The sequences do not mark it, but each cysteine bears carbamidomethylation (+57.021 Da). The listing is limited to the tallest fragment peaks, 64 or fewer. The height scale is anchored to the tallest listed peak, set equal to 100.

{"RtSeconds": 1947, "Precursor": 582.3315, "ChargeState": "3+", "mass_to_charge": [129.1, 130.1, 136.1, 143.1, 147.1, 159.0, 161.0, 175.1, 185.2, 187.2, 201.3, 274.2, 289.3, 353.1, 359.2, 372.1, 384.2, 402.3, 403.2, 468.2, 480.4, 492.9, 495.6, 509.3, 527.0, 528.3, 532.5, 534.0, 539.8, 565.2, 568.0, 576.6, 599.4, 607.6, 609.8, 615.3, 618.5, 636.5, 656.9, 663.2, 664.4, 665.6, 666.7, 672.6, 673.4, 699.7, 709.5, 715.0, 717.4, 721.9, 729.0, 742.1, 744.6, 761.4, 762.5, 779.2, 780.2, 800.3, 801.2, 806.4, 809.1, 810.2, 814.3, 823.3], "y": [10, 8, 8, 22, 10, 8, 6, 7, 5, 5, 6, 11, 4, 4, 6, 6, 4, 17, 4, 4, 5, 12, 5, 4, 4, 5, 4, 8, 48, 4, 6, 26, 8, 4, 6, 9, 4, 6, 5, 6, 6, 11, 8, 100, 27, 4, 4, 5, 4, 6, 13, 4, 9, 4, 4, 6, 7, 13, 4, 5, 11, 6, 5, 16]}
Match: ERLEAQTRPFDLK[Methyl]K [likely]; alternatively ERLEAQTRPFDLKK[Methyl] [long shot]
From protein: Myosin-7 (MYH7, P12883); Organism: Homo sapiens; Observed mass: 1743.973 Da
Marked peaks (top candidate): 129.1 (y1-H2O), 147.1 (y1), 289.3 (y2), 402.3 (y3), 403.2 (y3 iso1), 492.9 (b8^2+), 528.3 (b4), 539.8 (y13^3+), 576.6 (precursor-H2O^3+), 599.4 (b5), 664.4 (y5), 672.6 (b11^2+), 729.0 (b12^2+), 744.6 (y6-NH3), 761.4 (y6), 800.3 (b13^2+ or y13-NH3^2+)

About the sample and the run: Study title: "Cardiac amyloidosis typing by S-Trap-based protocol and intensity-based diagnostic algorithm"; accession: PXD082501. Taxonomy: Homo sapiens. Sample details: material: endomyocardial biopsy, amyloid-rich microdissected area; clinical group: cardiac amyloidosis; extract: S-Trap tryptic digest. Protease for the digest: trypsin. Acquisition: HCD on Orbitrap Fusion. The fragment scans are low resolution (about ±0.5 m/z).